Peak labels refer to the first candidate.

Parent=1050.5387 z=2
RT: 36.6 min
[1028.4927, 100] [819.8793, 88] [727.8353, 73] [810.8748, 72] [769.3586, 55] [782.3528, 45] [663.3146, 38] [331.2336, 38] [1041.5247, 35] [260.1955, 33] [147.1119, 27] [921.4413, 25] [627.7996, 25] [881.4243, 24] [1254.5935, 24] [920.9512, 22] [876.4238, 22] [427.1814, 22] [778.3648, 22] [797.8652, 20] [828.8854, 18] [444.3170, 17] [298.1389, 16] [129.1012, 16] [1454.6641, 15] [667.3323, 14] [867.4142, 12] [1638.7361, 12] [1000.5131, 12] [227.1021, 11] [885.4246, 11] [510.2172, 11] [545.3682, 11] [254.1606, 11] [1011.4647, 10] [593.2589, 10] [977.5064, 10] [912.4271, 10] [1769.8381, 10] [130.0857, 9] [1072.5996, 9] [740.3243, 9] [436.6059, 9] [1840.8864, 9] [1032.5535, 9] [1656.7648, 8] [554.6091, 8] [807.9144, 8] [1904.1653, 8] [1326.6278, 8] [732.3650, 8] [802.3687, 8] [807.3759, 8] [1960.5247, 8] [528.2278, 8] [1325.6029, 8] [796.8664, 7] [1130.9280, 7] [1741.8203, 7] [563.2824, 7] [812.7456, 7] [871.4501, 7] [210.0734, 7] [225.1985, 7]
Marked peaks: 147.1119: y1 | 260.1955: y2 | 331.2336: y3 | 444.3170: y4 | 545.3682: y5 | 1072.5996: y10 | 254.1606: b2 | 667.3323: b5 | 782.3528: b6 | 881.4243: b7 | 1028.4927: b8 | 563.2824: b9^2 | 1254.5935: b10 | 627.7996: b10^2 | 1325.6029: b11 | 663.3146: b11^2 | 1454.6641: b12 | 727.8353: b12^2 | 778.3648: b13^2 | 1656.7648: b14 | 828.8854: b14^2 | 1769.8381: b15 | 885.4246: b15^2 | 1840.8864: b16 | 920.9512: b16^2 | 977.5064: b17^2 | 129.1012: y1-18 | 130.0857: y1-17 | 1011.4647: b8-17 | 769.3586: b13-18^2 | 1638.7361: b14-18 | 819.8793: b14-18^2 | 876.4238: b15-18^2 | 912.4271: b16-17^2 | 1041.5247: p-18^2 | 227.1021: int PE | 298.1389: int PEA | 427.1814: int PEAE | 528.2278: int PEAET
Best match: RPFHEDVFPEAETTLALK [99%]
Chemical formula: C96H146N24O29
Mass error: -2.8 ppm
Precursor neutral mass: 2099.063 Da
Order not shown by the fragments: R1-P2, F3-E5

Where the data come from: Recorded for this sample: run type: standard. Peptide fragmentation: HCD. No biological sample was used; the peptides were synthesised.